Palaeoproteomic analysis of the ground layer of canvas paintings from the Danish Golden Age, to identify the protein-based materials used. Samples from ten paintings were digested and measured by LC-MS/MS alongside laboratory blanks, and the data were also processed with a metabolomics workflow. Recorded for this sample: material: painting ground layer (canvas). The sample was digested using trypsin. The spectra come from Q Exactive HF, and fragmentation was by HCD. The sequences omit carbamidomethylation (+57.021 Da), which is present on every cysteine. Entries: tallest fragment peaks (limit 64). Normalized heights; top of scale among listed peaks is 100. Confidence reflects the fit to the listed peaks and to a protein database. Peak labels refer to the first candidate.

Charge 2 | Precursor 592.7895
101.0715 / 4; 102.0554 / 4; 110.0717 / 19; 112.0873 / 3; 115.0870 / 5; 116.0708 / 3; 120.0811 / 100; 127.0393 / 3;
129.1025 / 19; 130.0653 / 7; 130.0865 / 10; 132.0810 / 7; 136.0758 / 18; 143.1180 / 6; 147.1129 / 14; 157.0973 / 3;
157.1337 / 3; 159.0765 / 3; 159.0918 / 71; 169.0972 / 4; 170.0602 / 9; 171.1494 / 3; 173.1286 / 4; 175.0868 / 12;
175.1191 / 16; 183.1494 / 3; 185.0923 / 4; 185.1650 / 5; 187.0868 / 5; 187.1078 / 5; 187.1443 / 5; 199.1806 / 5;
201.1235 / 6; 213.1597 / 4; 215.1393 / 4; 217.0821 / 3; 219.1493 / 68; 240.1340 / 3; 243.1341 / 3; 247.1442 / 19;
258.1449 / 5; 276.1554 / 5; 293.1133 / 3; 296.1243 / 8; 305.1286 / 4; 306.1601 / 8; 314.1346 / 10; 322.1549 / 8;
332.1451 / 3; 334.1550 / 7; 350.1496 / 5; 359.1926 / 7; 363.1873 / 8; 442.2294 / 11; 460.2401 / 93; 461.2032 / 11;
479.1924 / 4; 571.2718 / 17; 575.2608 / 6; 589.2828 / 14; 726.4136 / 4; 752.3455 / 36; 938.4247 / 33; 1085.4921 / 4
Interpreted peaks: 102.06 is imm. E | 120.08 is imm. F | 129.10 is y1-H2O+ | 130.09 is y1-NH3+ | 136.08 is imm. Y | 147.11 is y1+ | 157.10 is internal PS-CO | 159.09 is imm. W | 185.09 is internal PS | 217.08 is internal SQ[Deamidated] | 219.15 is a2+ | 247.14 is b2+ | 258.14 is y2-H2O+ | 276.16 is y2+ | 293.11 is internal YE | 296.12 is internal EPS-H2O | 306.16 is internal FW-CO | 314.13 is internal EPS | 322.15 is internal WY-CO | 334.16 is internal FW | 350.15 is internal WY | 363.19 is y3+ | 442.23 is y4-H2O+ | 460.24 is y4+ | 461.20 is y7-NH3++ | 479.19 is internal WYE | 571.27 is y5-H2O+ | 589.28 is y5+ | 752.35 is y6+ | 938.42 is y7+ | 1085.49 is y8+
Candidate: VFWYEPSQ[Deamidated]K
Est. probability: 0.99
Modifications: deamidation on Q8
Elemental formula: C58H77N11O16
Precursor mass error: +8.0 ppm
Bond coverage: 8 of 8
Taxon: Saccharomyces cerevisiae
Precursor neutral mass: 1183.564 Da
Order not fixed by the main ion series: none